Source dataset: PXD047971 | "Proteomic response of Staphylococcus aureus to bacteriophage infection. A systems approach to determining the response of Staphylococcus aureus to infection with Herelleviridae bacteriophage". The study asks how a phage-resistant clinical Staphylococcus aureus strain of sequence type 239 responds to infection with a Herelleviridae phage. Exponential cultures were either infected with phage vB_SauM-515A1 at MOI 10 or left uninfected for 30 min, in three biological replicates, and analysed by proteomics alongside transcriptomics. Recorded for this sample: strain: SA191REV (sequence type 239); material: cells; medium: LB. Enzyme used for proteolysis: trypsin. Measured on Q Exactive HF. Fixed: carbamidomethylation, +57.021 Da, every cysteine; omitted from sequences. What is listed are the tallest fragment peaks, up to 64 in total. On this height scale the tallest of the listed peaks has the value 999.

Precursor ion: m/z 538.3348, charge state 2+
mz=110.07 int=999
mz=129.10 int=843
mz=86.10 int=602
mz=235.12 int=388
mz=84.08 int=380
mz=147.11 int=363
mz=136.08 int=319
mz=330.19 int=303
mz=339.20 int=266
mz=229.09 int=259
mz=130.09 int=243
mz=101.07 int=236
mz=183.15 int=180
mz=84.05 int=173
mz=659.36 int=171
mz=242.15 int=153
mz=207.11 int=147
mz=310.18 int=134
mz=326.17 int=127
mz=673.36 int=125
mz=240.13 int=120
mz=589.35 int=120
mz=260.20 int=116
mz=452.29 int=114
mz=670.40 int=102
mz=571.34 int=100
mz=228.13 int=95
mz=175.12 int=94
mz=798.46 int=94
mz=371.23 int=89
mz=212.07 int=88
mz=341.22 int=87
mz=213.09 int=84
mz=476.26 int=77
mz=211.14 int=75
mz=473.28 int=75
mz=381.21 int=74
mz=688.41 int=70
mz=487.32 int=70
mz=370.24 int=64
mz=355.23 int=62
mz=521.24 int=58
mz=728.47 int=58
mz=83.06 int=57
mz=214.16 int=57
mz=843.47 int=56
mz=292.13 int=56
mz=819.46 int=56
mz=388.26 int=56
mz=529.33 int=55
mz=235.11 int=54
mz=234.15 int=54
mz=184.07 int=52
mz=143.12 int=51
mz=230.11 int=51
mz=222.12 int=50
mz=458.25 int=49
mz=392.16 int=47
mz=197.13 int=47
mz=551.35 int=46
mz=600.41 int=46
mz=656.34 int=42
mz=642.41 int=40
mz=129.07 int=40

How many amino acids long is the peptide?
Number of residues: 9.

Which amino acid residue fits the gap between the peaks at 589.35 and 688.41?
The residue matching the gap of 99.06 is valine (V), residue mass 99.07.

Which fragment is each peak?
y1+ at 147.11; y2+ at 260.20; y3+ at 388.26; y4+ at 487.32; y5+ at 600.41; y6+ at 728.47; b2+ at 235.12; b4+ at 476.26; b5+ at 589.35; b6+ at 688.41; y1-H2O+ at 129.10; y1-NH3+ at 130.09; y3-H2O+ at 370.24; y3-NH3+ at 371.23; b3-H2O+ at 330.19; b4-H2O+ at 458.25; b5-H2O+ at 571.34; b6-H2O+ at 670.40; b7-H2O+ at 798.46; p-H2O++ at 529.33; int. PL-CO at 183.15; int. PL at 211.14; int. LQ-CO at 214.16; int. VQ at 228.13; int. LQ at 242.15; int. PLQ at 339.20; int. QIV at 341.22; int. LQI at 355.23; int. PLQI at 452.29; int. PLQIV at 551.35; immonium Q-NH3 at 84.05; immonium K-NH3 at 84.08; immonium L/I at 86.10; immonium Q at 101.07; immonium H at 110.07

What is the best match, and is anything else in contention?
HPLQIVQIK 99%

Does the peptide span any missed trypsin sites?
Missed sites: 0.